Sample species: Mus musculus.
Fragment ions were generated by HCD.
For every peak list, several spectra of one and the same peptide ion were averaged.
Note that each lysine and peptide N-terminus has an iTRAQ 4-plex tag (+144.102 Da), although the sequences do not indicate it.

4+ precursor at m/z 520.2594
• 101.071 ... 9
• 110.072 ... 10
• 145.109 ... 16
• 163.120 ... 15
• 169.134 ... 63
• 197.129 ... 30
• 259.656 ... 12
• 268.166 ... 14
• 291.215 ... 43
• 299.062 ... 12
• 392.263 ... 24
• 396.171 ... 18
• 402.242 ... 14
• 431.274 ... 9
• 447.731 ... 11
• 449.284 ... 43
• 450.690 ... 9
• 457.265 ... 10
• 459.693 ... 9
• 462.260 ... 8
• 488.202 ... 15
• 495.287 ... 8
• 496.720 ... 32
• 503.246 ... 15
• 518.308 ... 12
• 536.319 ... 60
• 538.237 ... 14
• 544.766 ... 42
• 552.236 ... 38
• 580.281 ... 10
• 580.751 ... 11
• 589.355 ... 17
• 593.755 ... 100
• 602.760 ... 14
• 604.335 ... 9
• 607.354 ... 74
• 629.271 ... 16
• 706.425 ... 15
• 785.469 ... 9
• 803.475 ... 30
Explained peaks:
291.215: y_1
392.263: y_2
449.284: y_3
536.319: y_4
607.354: y_5
706.425: y_6
803.475: y_7
402.242: y_7²⁺
459.693: b_6²⁺
488.202: b_7²⁺
552.236: b_8²⁺
602.760: b_9²⁺
431.274: y_3-H2O
518.308: y_4-H2O
259.656: y_4-H2O²⁺
785.469: y_7-H2O
457.265: b_3-H2O
604.335: b_4-H2O
450.690: b_6-H2O²⁺
503.246: b_8-H3PO4²⁺
593.755: b_9-H2O²⁺
629.271: b_10-H2O²⁺
169.134: int. PV-CO
197.129: int. PV
268.166: int. APV
101.071: immonium Q
145.109: cleaved tag
Candidates: {"RSSFS[Phospho]EGQTAPVASGTK": "weak, 40%", "RSS[Phospho]FSEGQTAPVASGTK": "very weak, 35%", "RS[Phospho]SFSEGQTAPVASGTK": "very weak, 25%"}
Protein's organism: Mus musculus